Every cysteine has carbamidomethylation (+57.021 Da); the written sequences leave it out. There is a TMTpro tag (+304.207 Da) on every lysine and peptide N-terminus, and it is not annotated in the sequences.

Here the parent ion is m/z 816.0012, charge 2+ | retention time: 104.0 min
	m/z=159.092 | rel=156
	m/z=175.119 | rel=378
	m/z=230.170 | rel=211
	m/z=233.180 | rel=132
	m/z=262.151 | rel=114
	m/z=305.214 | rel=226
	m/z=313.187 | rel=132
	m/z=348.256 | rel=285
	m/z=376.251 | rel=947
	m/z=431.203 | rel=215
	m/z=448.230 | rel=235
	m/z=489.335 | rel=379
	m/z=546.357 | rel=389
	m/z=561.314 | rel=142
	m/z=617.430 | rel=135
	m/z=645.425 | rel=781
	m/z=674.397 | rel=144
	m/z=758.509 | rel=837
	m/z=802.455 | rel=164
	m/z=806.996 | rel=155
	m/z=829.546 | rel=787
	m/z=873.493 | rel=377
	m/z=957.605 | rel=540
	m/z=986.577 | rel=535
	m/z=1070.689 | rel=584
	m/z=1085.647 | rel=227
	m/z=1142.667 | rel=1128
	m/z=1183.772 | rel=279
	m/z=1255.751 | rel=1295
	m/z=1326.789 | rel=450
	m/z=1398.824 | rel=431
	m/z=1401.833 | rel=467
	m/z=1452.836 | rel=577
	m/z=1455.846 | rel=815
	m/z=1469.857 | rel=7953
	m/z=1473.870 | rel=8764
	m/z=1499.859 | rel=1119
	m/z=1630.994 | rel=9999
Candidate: ALGVLAQLIWSR
Match probability: 0.99
Bond coverage: 11 of 11 | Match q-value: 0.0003
Ions assigned: 159.09 [imm W], 175.12 [y_1], 262.15 [y_2], 305.21 [cleaved tag], 313.19 [internal LAQ], 348.26 [a_1], 376.25 [b_1], 431.20 [y_3-17], 448.23 [y_3], 489.34 [b_2], 546.36 [b_3], 561.31 [y_4], 617.43 [a_4], 645.43 [b_4], 674.40 [y_5], 758.51 [b_5], 802.46 [y_6], 807.00 [prec-18^2+], 829.55 [b_6], 873.49 [y_7], 957.61 [b_7], 986.58 [y_8], 1070.69 [b_8], 1085.65 [y_9], 1142.67 [y_10], 1183.77 [b_9], 1255.75 [y_11], 1630.99 [prec]

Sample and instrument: Organism: Rattus norvegicus. Sample conditions: material: hippocampus; time: aged (70 weeks old at start); tmt mix: ethanol gavage and water gavage rats; fraction: 18. The proteins underwent trypsin digestion. The mass spectrometer was Q Exactive HF.